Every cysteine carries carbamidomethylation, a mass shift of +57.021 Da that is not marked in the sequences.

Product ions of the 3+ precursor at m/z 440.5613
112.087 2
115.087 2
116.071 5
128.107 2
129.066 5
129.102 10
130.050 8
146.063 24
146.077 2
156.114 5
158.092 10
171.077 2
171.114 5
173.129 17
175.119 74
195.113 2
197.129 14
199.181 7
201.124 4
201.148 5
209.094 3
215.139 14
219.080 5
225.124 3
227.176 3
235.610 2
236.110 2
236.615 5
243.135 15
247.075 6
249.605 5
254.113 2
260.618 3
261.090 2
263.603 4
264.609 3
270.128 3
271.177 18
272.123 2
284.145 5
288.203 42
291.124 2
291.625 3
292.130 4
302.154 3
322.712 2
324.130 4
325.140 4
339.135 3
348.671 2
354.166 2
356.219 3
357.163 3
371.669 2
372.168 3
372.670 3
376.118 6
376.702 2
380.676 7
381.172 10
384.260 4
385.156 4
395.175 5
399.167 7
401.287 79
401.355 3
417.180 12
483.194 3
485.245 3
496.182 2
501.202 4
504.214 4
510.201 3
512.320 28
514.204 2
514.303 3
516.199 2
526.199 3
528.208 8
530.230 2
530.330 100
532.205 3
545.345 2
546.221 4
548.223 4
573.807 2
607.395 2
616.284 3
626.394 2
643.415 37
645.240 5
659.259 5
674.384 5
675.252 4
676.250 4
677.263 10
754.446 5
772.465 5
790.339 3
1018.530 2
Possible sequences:
1. [Acetyl]-MKDMELELLR (highly likely)
Mods: acetylation on the N-terminus
Calculated monoisotopic mass: 1318.6625 Da
Precursor mass error: -0.3 ppm
Cleavages seen: 9 of 9
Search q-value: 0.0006
Protein: Laminin subunit beta-3 (LAMB3, Q13751)
Organism: Homo sapiens
Order not fixed by the main ion series: none
Annotated peaks: y(1) at 175.119; y(2) at 288.203; y(3) at 401.287; y(3)²⁺ at 201.148; y(4) at 530.330; y(5) at 643.415; y(6) at 772.465; y(8) at 1018.530; y(9)²⁺ at 573.807; b(2) at 302.154; b(3) at 417.180; b(3)²⁺ at 209.094; b(4) at 548.223; b(5) at 677.263; b(5)²⁺ at 339.135; b(6) at 790.339; y(1)-NH3 at 158.092; y(2)-NH3 at 271.177; y(3)-NH3 at 384.260; y(4)-H2O at 512.320; y(5)-NH3 at 626.394; y(6)-H2O at 754.446; b(2)-H2O at 284.145; b(3)-H2O at 399.167; b(5)-H2O at 659.259; a(1) at 146.063; internal LL-CO at 199.181; internal EL-CO at 215.139; internal DM-CO at 219.080; internal EL-H2O at 225.124; internal LL at 227.176; internal EL at 243.135; internal DM at 247.075; internal ME at 261.090; internal LEL at 356.219; internal DME at 376.118; internal KDME at 504.214; imm R-NH3 at 112.087

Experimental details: Derived from Homo sapiens. The sample: material: integrin adhesion complexes from keratinocytes; time: 72 h culture; extract: DTBP-crosslinked integrin adhesion complex isolation, in-gel trypsin digestion. The sample was digested using trypsin. Instrument of acquisition: Q Exactive HF.